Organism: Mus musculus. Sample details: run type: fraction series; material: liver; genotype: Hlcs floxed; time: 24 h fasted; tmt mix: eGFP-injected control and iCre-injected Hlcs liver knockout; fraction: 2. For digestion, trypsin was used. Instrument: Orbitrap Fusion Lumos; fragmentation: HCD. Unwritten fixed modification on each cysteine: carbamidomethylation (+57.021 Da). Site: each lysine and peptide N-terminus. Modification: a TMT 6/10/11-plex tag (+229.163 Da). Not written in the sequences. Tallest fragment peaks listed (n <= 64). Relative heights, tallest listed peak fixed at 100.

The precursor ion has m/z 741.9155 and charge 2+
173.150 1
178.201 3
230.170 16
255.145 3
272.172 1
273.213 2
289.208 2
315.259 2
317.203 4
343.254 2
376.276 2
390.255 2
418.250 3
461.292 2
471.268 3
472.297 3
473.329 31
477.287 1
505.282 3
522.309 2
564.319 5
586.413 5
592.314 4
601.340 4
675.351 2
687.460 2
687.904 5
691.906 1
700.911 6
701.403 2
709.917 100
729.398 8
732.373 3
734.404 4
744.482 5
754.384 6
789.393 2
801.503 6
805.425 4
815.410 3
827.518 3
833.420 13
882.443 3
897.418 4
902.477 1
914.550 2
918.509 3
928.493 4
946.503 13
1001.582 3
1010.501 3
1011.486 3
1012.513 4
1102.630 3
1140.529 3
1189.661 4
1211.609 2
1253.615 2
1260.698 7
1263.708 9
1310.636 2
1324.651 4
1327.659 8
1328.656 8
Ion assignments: 376.276 y1; 473.329 y2; 586.413 y3; 687.460 y4; 744.482 y5; 317.203 b1; 418.250 b2; 505.282 b3; 592.314 b4; 897.418 b7; 1010.501 b8; 827.518 y6-CH4SO; 914.550 y7-CH4SO; 1001.582 y8-CH4SO; 1102.630 y9-CH4SO; 675.351 b5-CH4SO; 732.373 b6-CH4SO; 833.420 b7-CH4SO; 946.503 b8-CH4SO; 289.208 a1; 390.255 a2; 477.287 a3; 564.319 a4; 709.917 precursor-CH4SO(2+); 230.170 cleaved tag
Possible peptides: {"STSSM(ox)GTLPK": 0.99}
Mass error: -0.1 ppm; From protein: Hydroxymethylglutaryl-CoA lyase, mitochondrial (Hmgcl, P38060); Precursor neutral mass: 1481.816 Da; Cleavage: one end was not made by the enzyme; Residues whose order the peaks leave open: none